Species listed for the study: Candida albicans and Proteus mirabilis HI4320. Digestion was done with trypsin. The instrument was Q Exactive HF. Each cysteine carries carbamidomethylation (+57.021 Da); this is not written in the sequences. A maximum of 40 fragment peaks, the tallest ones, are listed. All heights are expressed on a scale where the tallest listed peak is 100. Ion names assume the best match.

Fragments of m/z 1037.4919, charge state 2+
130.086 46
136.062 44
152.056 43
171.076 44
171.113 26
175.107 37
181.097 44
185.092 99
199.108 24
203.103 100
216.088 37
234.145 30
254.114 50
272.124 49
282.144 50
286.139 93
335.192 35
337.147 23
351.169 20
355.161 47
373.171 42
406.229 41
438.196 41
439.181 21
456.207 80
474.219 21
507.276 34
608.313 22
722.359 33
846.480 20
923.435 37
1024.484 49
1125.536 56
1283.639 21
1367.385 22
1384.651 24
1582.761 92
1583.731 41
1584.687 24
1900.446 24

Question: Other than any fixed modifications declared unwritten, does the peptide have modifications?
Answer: No, none.

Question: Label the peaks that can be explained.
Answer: y2 at 234.145 | y3 at 335.192 | y4 at 406.229 | y5 at 507.276 | y6 at 608.313 | y7 at 722.359 | y9 at 923.435 | y10 at 1024.484 | y11 at 1125.536 | y14 at 1384.651 | y16 at 1582.761 | b2 at 203.103 | y1-NH3 at 130.086 | b2-H2O at 185.092 | b3-H2O at 286.139 | b4-H2O at 373.171 | b5-H2O at 474.219 | a2 at 175.107 | int. TP-CO at 171.113 | int. TP-H2O at 181.097 | int. TP at 199.108

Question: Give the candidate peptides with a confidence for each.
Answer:
1. TTTSTPTTSATTSNNTTATSK [0.99]

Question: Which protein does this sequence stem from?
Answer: Lipoprotein (nlpD, B4F222, Proteus mirabilis), residues 227 to 247.

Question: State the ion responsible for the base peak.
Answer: m/z 203.103 is assigned as b2, that is, the first 2 residues (TT), charge 1+.

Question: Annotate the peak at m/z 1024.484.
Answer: What appears at m/z 1024.484 is y10, namely the last 10 residues (TSNNTTATSK), charge 1+.